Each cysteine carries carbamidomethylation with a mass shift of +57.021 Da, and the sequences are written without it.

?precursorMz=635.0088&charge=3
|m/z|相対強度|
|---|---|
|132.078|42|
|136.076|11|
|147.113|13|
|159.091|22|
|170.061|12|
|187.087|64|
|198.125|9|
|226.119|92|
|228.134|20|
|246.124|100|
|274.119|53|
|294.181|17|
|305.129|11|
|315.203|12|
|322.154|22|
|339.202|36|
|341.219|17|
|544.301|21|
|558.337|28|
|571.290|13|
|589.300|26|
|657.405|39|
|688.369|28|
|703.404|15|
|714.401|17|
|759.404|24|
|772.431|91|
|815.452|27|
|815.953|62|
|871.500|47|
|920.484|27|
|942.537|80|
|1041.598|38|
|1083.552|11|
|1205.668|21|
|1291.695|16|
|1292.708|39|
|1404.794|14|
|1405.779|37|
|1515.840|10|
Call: SWPQLSYVAVDVSRPAK (prob. 99%)
Formula: C87H135N23O25 | Mass error: +2.4 ppm | Share of listed intensity explained: 61% | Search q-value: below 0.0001 | Protein match: N-acetyltransferase domain-containing protein (SMACR_05534, A0A8S8ZZ98) | Organism: Sordaria macrospora | Peptide ends: one end was not made by the enzyme | Residues the ladder does not order: S1-W2, P3-Q4, S6-Y7, S13-R14, P15-A16
Marked peaks:
136.08,Imm-Y
147.11,y1
159.09,Imm-W
198.13,int(PQ-CO)
226.12,int(PQ)
246.12,a2
274.12,b2
315.20,y3
339.20,int(PQL)
558.34,y5
589.30,int(PQLSY)
657.41,y6
688.37,int(PQLSYV)
772.43,y7
815.45,y15(2+)
871.50,y8
942.54,y9
1041.60,y10
1291.70,y12
1404.79,y13

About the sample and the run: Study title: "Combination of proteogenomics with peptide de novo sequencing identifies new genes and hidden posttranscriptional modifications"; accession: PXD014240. Taxon: Sordaria macrospora. Sample details: strain: R19027 (wild type); genotype: wild type; genome: PRJNA391581; material: mycelium; time: 7 days; medium: BMM liquid medium; method: trypsin digestion, pH 8. Digestion protease: trypsin.